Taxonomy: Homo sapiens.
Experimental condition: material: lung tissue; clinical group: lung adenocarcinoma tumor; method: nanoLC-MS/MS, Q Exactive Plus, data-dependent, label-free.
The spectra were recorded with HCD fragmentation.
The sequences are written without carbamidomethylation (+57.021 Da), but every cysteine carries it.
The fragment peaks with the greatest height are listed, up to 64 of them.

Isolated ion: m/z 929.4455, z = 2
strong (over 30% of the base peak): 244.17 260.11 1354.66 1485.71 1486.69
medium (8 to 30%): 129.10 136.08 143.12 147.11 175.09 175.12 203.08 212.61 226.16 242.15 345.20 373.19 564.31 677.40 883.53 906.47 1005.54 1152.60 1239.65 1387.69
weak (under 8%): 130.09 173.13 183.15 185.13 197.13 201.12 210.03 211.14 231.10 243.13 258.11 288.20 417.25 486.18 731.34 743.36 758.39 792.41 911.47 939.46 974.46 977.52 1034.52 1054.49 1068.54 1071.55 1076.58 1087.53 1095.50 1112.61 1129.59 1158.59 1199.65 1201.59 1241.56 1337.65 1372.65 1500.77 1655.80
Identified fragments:
a2: 175.09
b2: 203.08
b3: 260.11
y2: 288.20
a4: 345.20
b4: 373.19
y3: 417.25
y4: 564.31
y5: 677.40
y12++: 743.36
y6: 792.41
y7: 906.47
y8: 1005.54
y9: 1152.60
y10: 1239.65
y11-NH3: 1337.65
y11: 1354.66
y12: 1485.71
y14: 1655.80
Leading candidate: AMGIMN[Deamidated]SFVNDIFERI
Certainty: 99%
Modified residues: deamidation on N6
Molecular formula: C82H128N20O25S2
Calculated monoisotopic mass: 1856.8801 Da
Mass error: -2.0 ppm
Intensity explained: 45%